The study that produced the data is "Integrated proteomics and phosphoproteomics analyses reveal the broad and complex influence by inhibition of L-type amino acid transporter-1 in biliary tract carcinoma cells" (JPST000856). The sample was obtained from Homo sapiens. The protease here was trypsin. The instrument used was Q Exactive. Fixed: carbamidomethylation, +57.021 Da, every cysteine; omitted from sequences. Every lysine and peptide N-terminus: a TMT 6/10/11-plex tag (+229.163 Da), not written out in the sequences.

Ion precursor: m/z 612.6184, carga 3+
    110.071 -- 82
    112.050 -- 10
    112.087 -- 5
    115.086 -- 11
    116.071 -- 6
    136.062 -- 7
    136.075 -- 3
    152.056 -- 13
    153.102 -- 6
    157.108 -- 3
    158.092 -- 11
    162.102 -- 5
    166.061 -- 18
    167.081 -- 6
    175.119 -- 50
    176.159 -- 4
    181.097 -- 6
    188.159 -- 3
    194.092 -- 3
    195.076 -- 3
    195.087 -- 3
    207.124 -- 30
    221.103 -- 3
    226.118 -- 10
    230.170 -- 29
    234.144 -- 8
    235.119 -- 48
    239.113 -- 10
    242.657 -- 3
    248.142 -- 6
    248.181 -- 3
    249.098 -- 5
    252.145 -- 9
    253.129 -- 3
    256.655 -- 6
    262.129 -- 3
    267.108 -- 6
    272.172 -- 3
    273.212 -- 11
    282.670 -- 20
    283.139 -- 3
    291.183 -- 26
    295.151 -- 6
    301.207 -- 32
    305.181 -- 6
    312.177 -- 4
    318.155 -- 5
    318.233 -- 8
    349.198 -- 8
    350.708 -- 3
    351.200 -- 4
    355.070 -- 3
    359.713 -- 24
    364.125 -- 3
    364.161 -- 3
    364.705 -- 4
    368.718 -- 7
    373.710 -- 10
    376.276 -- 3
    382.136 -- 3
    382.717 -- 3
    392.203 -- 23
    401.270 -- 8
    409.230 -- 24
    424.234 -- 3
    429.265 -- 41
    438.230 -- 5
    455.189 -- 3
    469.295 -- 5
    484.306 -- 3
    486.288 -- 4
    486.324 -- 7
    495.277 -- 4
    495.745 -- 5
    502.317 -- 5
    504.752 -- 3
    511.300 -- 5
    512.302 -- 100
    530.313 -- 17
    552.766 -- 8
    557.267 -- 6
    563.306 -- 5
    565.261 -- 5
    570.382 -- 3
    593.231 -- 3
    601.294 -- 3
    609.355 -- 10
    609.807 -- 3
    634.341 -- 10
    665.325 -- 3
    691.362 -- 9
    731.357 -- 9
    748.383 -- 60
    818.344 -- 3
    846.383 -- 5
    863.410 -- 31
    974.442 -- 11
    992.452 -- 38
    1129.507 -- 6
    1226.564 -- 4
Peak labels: y1 175.119 | y2 312.177 | y3 409.230 | y5 634.341 | y6 691.362 | y7 748.383 | y8 863.410 | y9 992.452 | y10 1129.507 | y10++ 565.261 | y11 1226.564 | b1 301.207 | b2 429.265 | y1-H2O 157.108 | y1-NH3 158.092 | y2-NH3 295.151 | y3-NH3 392.203 | y7-NH3 731.357 | y8-NH3 846.383 | y9-H2O 974.442 | b3-H3PO4 512.302 | b4-H3PO4 609.355 | b5-H3PO4++ 373.710 | b6-H3PO4++ 438.230 | b7-H3PO4++ 495.745 | b9-H3PO4++ 552.766 | b10-H3PO4++ 601.294 | b11-H3PO4++ 665.325 | a1 273.212 | a2 401.270 | int(PH-CO) 207.124 | int(PQ) 226.118 | int(PH) 235.119 | int(HE-CO) 239.113 | int(HE-H2O) 249.098 | int(HE) 267.108 | int(GPQ) 283.139 | int(HED-H2O) 364.125 | int(PHE) 364.161 | int(HED) 382.136 | int(PHEDGG) 593.231 | H immonium 110.071 | R-NH3 immonium 112.087 | whole tag 230.170
Interpretation: AQT[Phospho]PHEDGGPQPHR
P(correct): 99%
Other contenders: n/a
Cleavages seen: 12 of 13
Protein's organism: Homo sapiens